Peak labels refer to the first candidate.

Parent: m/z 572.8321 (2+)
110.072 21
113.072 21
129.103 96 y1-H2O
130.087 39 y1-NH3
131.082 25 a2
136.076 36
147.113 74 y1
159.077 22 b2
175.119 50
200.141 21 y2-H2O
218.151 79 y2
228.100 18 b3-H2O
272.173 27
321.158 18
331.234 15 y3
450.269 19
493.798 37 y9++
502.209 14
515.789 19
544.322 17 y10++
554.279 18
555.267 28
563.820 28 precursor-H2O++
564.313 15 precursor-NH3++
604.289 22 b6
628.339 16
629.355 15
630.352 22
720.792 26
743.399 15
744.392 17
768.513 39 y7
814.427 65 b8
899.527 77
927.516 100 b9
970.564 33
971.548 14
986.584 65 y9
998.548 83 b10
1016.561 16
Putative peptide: GTSMARPLIAK
Certainty: very high
Also possible: -
Theoretical neutral mass: 1143.6434 Da; Precursor mass error: +5.4 ppm

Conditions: The sample derives from Desulfofundulus sp. TPOSR. Recorded for this sample: strain: TPOSR (DSM 110707); genome: GCF_011393055.1; material: cells; treatment: lactate (20 mM) as electron donor; time: mid-exponential phase. Cleaved with trypsin. Peptides were fragmented with HCD and the spectra were recorded on Orbitrap Exploris 480.